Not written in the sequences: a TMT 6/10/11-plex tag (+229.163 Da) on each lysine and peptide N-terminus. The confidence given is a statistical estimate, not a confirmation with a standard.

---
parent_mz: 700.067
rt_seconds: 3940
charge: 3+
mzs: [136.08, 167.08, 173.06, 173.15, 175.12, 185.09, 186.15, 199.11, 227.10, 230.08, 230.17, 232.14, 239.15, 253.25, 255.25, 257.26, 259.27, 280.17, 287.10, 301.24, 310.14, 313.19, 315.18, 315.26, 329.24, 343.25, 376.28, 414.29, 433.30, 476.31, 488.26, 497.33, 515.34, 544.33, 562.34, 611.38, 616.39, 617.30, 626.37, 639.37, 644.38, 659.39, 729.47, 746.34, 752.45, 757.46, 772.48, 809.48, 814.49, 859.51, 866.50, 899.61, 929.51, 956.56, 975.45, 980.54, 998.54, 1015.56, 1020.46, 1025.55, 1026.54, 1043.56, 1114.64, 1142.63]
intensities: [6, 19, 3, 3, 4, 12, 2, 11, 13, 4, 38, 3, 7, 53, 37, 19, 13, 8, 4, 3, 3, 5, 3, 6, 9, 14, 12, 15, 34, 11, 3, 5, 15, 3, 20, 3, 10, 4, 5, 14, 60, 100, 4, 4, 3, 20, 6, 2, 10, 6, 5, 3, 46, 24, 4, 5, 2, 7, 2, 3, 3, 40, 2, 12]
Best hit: LATELGDNVPSLPEGK
Posterior probability: 99%
Molecular formula: C87[13C]8H158N20[15N]2O30; Share of listed intensity explained: 70%; Cleavages seen: 15 of 15; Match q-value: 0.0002; Protein: Coatomer subunit alpha (KIW84_064712, A0A9D4WCI4); Position in protein: 775-790; Organism: Pisum sativum; Measured neutral mass: 2097.179 Da; Residues whose order the peaks leave open: none
Assigned peaks: 167.08 -> internal-PS-H2O, 173.06 -> internal-GD, 185.09 -> internal-PS, 199.11 -> internal-PE-CO, 227.10 -> internal-PE, 230.08 -> internal-DN, 230.17 -> tag ion, 287.10 -> internal-GDN, 315.26 -> a1, 343.25 -> b1, 376.28 -> y1, 414.29 -> b2, 433.30 -> y2, 497.33 -> b3-H2O, 515.34 -> b3, 544.33 -> y3-H2O, 562.34 -> y3, 616.39 -> a4, 626.37 -> b4-H2O, 644.38 -> b4, 659.39 -> y4, 729.47 -> a5, 757.46 -> b5, 772.48 -> y5, 814.49 -> b6, 859.51 -> y6, 929.51 -> b7, 956.56 -> y7, 1015.56 -> a8, 1025.55 -> b8-H2O, 1043.56 -> b8, 1114.64 -> a9, 1142.63 -> b9

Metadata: The sample originates from Lathyrus oleraceus subsp. oleraceus. Recorded for this sample: material: seed protein isolate. Digested with trypsin. Note that the instrument was Q Exactive.